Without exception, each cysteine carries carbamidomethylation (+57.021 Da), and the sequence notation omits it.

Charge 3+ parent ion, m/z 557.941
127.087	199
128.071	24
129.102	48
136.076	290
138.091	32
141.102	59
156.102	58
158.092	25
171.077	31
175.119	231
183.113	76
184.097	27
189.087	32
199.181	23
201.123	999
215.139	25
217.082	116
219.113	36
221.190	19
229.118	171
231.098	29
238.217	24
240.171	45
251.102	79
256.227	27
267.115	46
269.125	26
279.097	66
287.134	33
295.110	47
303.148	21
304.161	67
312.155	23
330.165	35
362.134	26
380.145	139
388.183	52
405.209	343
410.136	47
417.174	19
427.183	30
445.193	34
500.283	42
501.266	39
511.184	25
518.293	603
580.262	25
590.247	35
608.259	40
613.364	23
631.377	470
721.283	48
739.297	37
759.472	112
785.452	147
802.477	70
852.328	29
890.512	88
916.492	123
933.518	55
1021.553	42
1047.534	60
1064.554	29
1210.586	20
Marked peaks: {"175.119": "y(1) +R", "304.161": "y(2) +E", "405.209": "y(3) +T", "518.293": "y(4) +L", "631.377": "y(5) +I", "802.477": "y(6) +K(carb)", "933.518": "y(7) +M", "1064.554": "y(8) +M", "229.118": "b(2) +DL", "330.165": "b(3) +T", "445.193": "b(4) +D", "608.259": "b(5) +Y", "739.297": "b(6) +M", "158.092": "y(1)-NH3", "287.134": "y(2)-NH3", "388.183": "y(3)-NH3", "500.283": "y(4)-H2O", "501.266": "y(4)-NH3", "613.364": "y(5)-H2O", "785.452": "y(6)-NH3", "916.492": "y(7)-NH3", "1047.534": "y(8)-NH3", "1210.586": "y(9)-NH3", "312.155": "b(3)-H2O", "427.183": "b(4)-H2O", "590.247": "b(5)-H2O", "721.283": "b(6)-H2O", "852.328": "b(7)-H2O", "201.123": "a(2)", "580.262": "a(5)", "189.087": "int TD-CO", "215.139": "int LT", "217.082": "int TD", "231.098": "int TE", "251.102": "int DY-CO", "267.115": "int YM-CO", "279.097": "int DY", "295.110": "int YM", "303.148": "int MK(carb)", "362.134": "int TDY-H2O", "380.145": "int TDY", "410.136": "int DYM", "511.184": "int TDYM", "136.076": "immonium Y"}
Proposed sequence: DLTDYMMK(carb)ILTER
Match confidence: 0.90
Next best: none close
Theoretical neutral mass: 1670.8008 Da
Cleavages seen: 11 of 12
Observed mass: 1670.801 Da

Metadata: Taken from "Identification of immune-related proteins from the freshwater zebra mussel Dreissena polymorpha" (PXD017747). The sample analysed here came from Dreissena polymorpha. The protease used was trypsin. Analysis was carried out on Q Exactive HF.